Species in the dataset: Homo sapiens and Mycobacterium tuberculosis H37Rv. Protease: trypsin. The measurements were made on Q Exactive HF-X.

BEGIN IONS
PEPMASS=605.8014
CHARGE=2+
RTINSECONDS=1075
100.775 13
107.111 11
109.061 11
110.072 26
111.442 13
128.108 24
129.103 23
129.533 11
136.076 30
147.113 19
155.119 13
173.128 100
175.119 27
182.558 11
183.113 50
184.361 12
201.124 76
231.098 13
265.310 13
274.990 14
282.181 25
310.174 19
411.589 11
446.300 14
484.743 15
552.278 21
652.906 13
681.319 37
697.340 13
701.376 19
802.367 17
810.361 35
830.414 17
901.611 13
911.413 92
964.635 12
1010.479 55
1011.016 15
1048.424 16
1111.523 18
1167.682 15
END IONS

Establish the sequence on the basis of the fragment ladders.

Precursor (2+) at m/z 605.8014: neutral mass 1209.588 Da.

y series | from C-terminus | start H2O + H+ (19.018):
y1 147.113: +128.095 = K
y2 310.174: +163.061 = Y
y ion 552.278: +242.104 = a gap that fits N + Q (order open)
y ion 681.319: +129.041 = E
y ion 810.361: +129.042 = E
y ion 911.413: +101.052 = T
y ion 1010.479: +99.066 = V
y ion 1111.523: +101.044 = T
From the end of the y ladder to the whole peptide (MH+): 99.07 = V

Combined: VTVTEE{242.104}YK. These steps give only the mass of each gap.

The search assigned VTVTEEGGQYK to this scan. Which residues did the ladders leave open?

GGQ weighs 242.102, for the gap of 242.104.
The whole peptide comes to 1209.588 Da, against 1209.588 measured.

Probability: 99%
Labelled peaks: 129.103 (y1-H2O), 136.076 (imm(Y)), 147.113 (y1), 173.128 (a2), 183.113 (b2-H2O), 201.124 (b2), 231.098 (TE internal), 282.181 (b3-H2O), 310.174 (y2), 552.278 (y5), 681.319 (y6), 810.361 (y7), 911.413 (y8), 1010.479 (y9), 1111.523 (y10)